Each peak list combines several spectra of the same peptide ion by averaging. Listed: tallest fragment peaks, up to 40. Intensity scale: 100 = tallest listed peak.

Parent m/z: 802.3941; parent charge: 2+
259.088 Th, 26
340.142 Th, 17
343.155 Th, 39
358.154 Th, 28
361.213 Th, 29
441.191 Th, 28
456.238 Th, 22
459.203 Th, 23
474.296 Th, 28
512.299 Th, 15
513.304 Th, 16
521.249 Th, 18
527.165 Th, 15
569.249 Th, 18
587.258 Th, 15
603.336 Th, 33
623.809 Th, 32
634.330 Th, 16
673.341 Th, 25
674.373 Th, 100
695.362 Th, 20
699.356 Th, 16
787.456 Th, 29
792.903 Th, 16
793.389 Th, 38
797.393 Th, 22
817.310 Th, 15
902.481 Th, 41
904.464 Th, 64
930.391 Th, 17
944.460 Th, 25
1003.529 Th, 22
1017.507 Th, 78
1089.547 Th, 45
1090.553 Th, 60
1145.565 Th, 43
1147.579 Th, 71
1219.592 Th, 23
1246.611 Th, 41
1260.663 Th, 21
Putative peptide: EEVTQDDIAEIVSR, very strong, 99%
Modifications: none
Calculated monoisotopic mass: 1602.7737 Da
Marked peaks: 259.088 [b2+]; 340.142 [b3-H2O+]; 358.154 [b3+]; 361.213 [y3+]; 441.191 [b4-H2O+]; 459.203 [b4+]; 474.296 [y4+]; 569.249 [b5-H2O+]; 587.258 [b5+]; 603.336 [y5+]; 623.809 [y11++]; 673.341 [y12++]; 674.373 [y6+]; 787.456 [y7+]; 817.310 [b7+]; 902.481 [y8+]; 930.391 [b8+]; 1017.507 [y9+]; 1145.565 [y10+]; 1246.611 [y11+]

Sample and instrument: The sample was sourced from Zea mays. For these spectra the fragmentation method was CID.